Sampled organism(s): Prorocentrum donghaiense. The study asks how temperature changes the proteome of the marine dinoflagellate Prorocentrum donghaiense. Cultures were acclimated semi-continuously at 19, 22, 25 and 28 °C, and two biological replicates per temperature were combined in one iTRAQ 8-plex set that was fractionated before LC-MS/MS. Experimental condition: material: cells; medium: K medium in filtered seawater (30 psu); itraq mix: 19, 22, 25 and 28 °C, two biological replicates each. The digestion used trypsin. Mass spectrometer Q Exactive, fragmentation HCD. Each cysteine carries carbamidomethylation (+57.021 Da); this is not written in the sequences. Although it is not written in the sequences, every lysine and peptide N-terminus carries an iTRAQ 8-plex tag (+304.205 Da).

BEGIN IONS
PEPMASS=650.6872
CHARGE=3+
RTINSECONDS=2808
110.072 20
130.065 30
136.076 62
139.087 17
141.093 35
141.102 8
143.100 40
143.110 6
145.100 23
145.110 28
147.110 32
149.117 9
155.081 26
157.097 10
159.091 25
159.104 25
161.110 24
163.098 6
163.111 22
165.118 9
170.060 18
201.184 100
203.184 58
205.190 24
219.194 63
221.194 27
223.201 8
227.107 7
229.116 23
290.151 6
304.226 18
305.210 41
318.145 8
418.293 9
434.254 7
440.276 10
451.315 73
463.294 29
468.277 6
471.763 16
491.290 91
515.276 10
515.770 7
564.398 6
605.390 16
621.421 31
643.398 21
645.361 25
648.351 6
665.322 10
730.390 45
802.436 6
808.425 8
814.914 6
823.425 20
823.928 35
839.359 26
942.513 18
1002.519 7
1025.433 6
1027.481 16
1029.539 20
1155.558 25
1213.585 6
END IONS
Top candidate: WPGYLSPSDGIK plus a sodium ion in place of a proton (+21.982 Da), site not determined (90%)
Annotated peaks:
136.076	immonium Y
159.091	immonium W
305.210	intact tag
318.145	internal PGY
451.315	y1
463.294	a1
471.763	y6++
491.290	b1
515.276	y7++
564.398	y2
621.421	y3
645.361	b3
730.390	y11++
808.425	b4
942.513	y6
1029.539	y7